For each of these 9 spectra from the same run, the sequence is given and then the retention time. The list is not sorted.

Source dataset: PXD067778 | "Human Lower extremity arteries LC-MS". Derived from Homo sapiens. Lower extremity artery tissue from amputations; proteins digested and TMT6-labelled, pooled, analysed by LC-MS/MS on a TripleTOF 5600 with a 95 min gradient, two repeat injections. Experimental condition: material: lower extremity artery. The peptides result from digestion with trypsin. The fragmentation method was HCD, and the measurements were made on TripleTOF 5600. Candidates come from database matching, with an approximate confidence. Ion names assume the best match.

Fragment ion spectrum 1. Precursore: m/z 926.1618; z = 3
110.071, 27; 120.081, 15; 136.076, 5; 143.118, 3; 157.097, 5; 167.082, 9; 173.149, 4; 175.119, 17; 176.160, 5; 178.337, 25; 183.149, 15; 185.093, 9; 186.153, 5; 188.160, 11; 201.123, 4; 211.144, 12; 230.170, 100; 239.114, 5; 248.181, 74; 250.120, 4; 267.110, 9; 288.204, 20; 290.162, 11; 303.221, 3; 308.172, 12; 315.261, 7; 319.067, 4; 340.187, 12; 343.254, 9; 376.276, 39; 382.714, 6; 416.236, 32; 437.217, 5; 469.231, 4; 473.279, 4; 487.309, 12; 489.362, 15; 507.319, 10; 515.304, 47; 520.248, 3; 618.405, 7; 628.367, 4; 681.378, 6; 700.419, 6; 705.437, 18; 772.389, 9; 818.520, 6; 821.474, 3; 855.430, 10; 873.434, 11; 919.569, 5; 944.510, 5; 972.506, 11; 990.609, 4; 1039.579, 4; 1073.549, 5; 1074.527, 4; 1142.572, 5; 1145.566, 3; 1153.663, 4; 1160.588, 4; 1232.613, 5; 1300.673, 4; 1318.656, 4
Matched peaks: 230.170: cleaved tag, 515.304: b(3)+, 376.276: y(1)+, 416.236: b(2)+, 705.437: y(4)+, 489.362: y(2)+, 340.187: int PLE, 487.309: a(3)+, 873.434: b(6)+, 972.506: b(7)+, 855.430: b(6)-H2O+, 772.389: b(5)+, 618.405: y(3)+, 818.520: y(5)+, 919.569: y(6)+, 944.510: a(7)+, 1073.549: b(8)+, 1142.572: b(9)-H2O+, 469.231: int PLEE, 990.609: y(7)+, 1318.656: b(11)+, 1160.588: b(9)+
Peptide call: (tmt)-GEVPC(cam)TVTSASPLEEATLSELK(tmt)
Posterior probability: 99%
RT: 77.0 min

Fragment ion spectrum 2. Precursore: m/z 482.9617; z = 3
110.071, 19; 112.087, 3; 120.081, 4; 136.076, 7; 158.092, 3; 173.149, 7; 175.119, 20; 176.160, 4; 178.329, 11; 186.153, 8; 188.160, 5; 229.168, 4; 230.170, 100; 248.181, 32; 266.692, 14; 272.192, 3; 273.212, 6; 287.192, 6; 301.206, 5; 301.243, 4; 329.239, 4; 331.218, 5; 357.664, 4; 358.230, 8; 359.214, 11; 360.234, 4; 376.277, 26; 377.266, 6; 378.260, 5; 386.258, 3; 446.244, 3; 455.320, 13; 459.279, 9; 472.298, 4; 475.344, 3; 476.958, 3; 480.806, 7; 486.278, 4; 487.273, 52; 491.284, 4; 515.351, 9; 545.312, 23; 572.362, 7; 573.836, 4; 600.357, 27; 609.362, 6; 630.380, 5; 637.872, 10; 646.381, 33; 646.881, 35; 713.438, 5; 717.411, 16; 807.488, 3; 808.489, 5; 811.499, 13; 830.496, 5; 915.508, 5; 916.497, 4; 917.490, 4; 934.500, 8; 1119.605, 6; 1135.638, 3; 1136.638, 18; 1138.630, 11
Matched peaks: 230.170: cleaved tag, 487.273: b(3)+, 600.357: b(4)+, 376.277: y(1)+, 717.411: y(4)-NH3+, 266.692: y(2)++, 515.351: y(2)-NH3+, 459.279: a(3)+, 358.230: b(2)+, 480.806: y(6)++, 572.362: a(4)+, 273.212: a(1)+, 915.508: b(7)+, 301.206: b(1)+, 830.496: y(5)-NH3+, 630.380: y(3)-NH3+, 713.438: b(5)+, 472.298: y(6)-NH3++, 573.836: y(8)++, 476.958: precursor-H2O+++, 112.087: imm R-NH3
Peptide call: (tmt)-AGEILSDRK(tmt)
Posterior probability: 99%
RT: 38.6 min

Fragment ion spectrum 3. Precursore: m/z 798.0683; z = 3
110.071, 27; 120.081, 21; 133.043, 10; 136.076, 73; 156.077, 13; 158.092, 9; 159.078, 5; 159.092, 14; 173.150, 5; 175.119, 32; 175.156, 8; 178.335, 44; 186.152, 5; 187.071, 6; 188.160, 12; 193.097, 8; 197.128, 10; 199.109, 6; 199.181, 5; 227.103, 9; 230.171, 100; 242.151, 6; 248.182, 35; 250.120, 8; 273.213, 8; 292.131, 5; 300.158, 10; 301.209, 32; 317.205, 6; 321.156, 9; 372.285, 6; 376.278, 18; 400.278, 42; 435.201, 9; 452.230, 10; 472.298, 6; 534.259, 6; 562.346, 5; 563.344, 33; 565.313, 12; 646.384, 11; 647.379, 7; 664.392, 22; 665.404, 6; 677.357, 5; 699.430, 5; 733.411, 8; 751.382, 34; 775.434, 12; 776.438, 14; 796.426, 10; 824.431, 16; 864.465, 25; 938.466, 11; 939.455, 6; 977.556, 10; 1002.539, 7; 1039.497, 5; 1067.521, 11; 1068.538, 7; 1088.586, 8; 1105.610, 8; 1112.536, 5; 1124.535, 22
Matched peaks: 230.171: cleaved tag, 136.076: imm Y, 400.278: b(2)+, 751.382: y(6)+, 563.344: b(3)+, 175.119: y(1)+, 301.209: b(1)+, 864.465: y(7)+, 1124.535: b(8)+, 664.392: b(4)+, 824.431: b(5)+, 565.313: y(4)+, 1067.521: b(7)+, 646.384: b(4)-H2O+, 938.466: b(6)+, 133.043: imm C(cam), 300.158: int LGE, 977.556: y(8)+, 796.426: a(5)+, 452.230: y(3)+, 158.092: y(1)-NH3+, 435.201: y(3)-NH3+, 321.156: y(2)-NH3+, 273.213: a(1)+, 1105.610: y(9)+, 1088.586: y(9)-NH3+, 372.285: a(2)+, 242.151: int QL, 187.071: int EG, 159.078: int EG-CO, 292.131: int YQ
Peptide call: (tmt)-AVYTC(cam)NEGYQLLGEINYR
Posterior probability: 99%
RT: 75.4 min

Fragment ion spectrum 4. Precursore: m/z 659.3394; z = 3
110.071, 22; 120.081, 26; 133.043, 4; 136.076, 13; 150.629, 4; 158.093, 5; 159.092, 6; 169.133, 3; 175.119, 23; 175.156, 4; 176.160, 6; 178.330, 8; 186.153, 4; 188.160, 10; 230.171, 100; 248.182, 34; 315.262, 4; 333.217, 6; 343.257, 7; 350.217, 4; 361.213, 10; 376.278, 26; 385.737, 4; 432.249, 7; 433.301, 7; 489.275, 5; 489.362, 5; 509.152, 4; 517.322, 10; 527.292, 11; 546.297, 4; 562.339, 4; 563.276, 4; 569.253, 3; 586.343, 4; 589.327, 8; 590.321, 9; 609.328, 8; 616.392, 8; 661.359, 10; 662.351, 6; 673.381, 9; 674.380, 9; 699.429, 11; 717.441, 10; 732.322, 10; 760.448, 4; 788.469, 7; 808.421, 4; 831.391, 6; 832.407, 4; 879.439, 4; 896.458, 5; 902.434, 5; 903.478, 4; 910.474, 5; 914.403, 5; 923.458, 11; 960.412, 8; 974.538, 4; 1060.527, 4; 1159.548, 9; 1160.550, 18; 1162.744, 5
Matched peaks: 230.171: cleaved tag, 120.081: imm F, 175.119: y(1)+, 527.292: y(6)++, 923.458: b(7)+, 661.359: b(5)+, 361.213: b(1)+, 590.321: b(4)+, 432.249: b(2)+, 333.217: a(1)+, 489.275: b(3)+, 158.093: y(1)-NH3+, 760.448: y(4)-NH3+, 808.421: b(6)+
Peptide call: (tmt)-MAGTAFDFENMK(tmt)R
Posterior probability: 90%
Likely interfering peptide: (tmt)-LSSVTAADTAVYYC(cam)AR (3+), giving 517.322: b(3)+, 569.253: y(4)+, 616.392: b(4)+, 717.441: b(5)+, 732.322: y(5)+, 831.391: y(6)+, 974.538: b(8)+
RT: 63.4 min

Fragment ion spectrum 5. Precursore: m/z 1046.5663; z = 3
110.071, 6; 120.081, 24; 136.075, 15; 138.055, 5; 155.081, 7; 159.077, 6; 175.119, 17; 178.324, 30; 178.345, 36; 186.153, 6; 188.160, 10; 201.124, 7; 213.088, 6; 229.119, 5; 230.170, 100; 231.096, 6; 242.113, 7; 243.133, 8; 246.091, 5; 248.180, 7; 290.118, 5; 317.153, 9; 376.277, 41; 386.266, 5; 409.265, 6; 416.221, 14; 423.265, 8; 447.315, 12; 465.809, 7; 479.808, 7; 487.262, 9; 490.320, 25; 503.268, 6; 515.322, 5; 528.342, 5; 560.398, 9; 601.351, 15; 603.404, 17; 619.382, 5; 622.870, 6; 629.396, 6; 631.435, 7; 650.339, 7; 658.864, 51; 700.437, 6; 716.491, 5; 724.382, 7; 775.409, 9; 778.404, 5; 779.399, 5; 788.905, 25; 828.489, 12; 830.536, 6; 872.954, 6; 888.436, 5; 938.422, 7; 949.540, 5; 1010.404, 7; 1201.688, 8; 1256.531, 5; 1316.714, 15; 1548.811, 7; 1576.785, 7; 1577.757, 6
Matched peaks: 230.170: cleaved tag, 658.864: b(10)++, 376.277: y(1)+, 490.320: y(2)+, 788.905: b(12)++, 120.081: imm F, 603.404: y(3)+, 601.351: b(9)++, 1316.714: b(10)+, 828.489: b(5)-NH3+, 423.265: b(5)++, 243.133: int EL, 1201.688: b(9)+, 1576.785: b(12)+, 201.124: int EV-CO, 1548.811: a(12)+, 724.382: b(11)++, 650.339: b(10)-NH3++, 479.808: b(6)++, 872.954: b(14)-H2O++, 830.536: y(5)+, 159.077: int SA, 700.437: b(4)-NH3+, 231.096: int TE, 213.088: int TE-H2O, 629.396: b(3)-NH3+, 515.322: b(7)++, 386.266: b(1)+, 246.091: int MN, 229.119: int EV, 716.491: y(4)+
Peptide call: (tmt)-RLFAQLAGDDMEVSATELMNILNK(tmt)
Posterior probability: 99%
RT: 91.5 min

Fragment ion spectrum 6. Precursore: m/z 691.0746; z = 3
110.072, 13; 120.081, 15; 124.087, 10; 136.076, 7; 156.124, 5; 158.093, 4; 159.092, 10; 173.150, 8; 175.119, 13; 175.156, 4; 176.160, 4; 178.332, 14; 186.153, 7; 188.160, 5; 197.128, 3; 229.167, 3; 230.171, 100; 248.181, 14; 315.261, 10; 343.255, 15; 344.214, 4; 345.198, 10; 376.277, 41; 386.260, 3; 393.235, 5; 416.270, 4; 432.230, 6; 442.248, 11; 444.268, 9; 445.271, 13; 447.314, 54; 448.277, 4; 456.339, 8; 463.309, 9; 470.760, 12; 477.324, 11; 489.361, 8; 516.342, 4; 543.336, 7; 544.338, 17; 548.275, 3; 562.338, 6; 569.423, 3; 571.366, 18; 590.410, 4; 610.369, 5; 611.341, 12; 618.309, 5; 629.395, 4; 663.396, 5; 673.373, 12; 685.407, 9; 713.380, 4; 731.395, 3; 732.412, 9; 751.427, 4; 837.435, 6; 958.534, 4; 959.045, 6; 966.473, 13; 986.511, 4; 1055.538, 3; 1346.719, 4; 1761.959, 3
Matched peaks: 230.171: cleaved tag, 571.366: b(3)+, 120.081: imm F, 343.255: b(1)+, 175.119: y(1)+, 315.261: a(1)+, 456.339: b(2)+, 629.395: b(7)++, 158.093: y(1)-NH3+, 713.380: y(5)+
Peptide call: (tmt)-LIDLSEK(tmt)TPFFFR
Posterior probability: 99%
Likely interfering peptide: (tmt)-AFYPEEISSMVLTK(tmt) (3+), giving 376.277: y(1)+, 448.277: b(2)+, 477.324: y(2)+, 590.410: y(3)+, 611.341: b(3)+, 837.435: b(5)+, 966.473: b(6)+
RT: 83.1 min

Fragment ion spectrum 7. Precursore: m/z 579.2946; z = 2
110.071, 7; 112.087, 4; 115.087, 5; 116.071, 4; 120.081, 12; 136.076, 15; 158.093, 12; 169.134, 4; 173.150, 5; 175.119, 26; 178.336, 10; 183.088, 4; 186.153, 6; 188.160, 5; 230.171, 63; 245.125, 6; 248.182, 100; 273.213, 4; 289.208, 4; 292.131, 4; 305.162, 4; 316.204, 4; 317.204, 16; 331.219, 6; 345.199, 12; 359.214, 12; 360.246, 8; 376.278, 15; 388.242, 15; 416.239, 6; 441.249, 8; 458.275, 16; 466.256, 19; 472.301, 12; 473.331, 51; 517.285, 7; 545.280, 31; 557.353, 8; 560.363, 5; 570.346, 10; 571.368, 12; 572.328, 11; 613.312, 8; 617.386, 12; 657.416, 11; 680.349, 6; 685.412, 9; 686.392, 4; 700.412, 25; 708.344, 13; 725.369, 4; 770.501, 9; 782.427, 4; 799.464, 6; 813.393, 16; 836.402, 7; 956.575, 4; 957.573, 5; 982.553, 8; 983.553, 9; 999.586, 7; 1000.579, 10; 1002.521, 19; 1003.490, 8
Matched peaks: 230.171: cleaved tag, 545.280: b(3)+, 175.119: y(1)+, 317.204: a(1)+, 813.393: y(6)+, 136.076: imm Y, 388.242: a(2)+, 708.344: b(4)+, 158.093: y(1)-NH3+, 120.081: imm F, 345.199: b(1)+, 613.312: y(4)+, 836.402: b(5)+, 517.285: a(3)+, 416.239: b(2)+, 680.349: a(4)+, 112.087: imm R-NH3, 305.162: y(2)-NH3+
Peptide call: (tmt)-DAEYQFR
Posterior probability: 99%
RT: 40.5 min

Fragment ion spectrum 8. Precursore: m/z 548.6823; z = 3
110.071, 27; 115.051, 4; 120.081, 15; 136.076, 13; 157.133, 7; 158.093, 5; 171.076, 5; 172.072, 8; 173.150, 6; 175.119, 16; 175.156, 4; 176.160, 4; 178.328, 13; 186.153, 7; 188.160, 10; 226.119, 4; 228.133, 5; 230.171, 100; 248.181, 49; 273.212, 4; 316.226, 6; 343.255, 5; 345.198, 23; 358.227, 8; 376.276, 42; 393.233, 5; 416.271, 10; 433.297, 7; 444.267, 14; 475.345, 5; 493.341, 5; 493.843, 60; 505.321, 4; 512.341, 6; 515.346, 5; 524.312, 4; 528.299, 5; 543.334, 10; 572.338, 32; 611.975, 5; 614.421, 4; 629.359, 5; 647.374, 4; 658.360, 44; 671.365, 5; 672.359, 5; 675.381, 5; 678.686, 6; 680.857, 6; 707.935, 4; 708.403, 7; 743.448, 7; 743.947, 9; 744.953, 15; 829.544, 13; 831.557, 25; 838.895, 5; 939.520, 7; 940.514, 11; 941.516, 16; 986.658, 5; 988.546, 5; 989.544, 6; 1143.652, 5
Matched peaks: 230.171: cleaved tag, 493.843: y(5)++, 658.360: b(4)+, 376.276: y(1)+, 345.198: b(1)+, 444.267: b(2)+, 416.271: a(2)+, 543.334: b(3)+, 512.341: int PGK(tmt), 475.345: y(2)+
Peptide call: (tmt)-DVVDPGK(tmt)VK(tmt)
Posterior probability: 99%
RT: 43.8 min

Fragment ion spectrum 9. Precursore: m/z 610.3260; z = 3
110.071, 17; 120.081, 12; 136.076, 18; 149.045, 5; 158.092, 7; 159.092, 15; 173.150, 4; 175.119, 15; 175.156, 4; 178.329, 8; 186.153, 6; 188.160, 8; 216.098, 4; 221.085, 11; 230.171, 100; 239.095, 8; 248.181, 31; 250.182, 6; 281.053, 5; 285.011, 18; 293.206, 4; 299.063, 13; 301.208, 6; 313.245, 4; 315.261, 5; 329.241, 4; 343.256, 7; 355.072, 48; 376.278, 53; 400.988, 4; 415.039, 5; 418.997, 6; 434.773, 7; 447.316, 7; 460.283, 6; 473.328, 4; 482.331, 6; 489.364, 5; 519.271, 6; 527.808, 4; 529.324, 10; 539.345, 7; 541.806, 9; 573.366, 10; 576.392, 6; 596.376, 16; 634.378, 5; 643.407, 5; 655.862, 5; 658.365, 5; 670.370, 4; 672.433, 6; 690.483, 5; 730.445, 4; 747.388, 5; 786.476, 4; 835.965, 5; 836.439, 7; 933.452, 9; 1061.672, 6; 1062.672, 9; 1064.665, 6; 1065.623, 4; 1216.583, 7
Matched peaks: 230.171: cleaved tag, 596.376: b(3)-NH3+, 159.092: imm W, 175.119: y(1)+, 933.452: y(8)+, 541.806: b(7)++, 343.256: b(1)+, 158.092: y(1)-NH3+, 1216.583: y(10)+, 519.271: y(4)+, 250.182: b(2)++, 482.331: b(2)-NH3+, 747.388: y(6)+, 655.862: b(9)++, 315.261: a(1)+
Peptide call: (tmt)-IRNPWGEVEWTGR
Posterior probability: 99%
RT: 63.3 min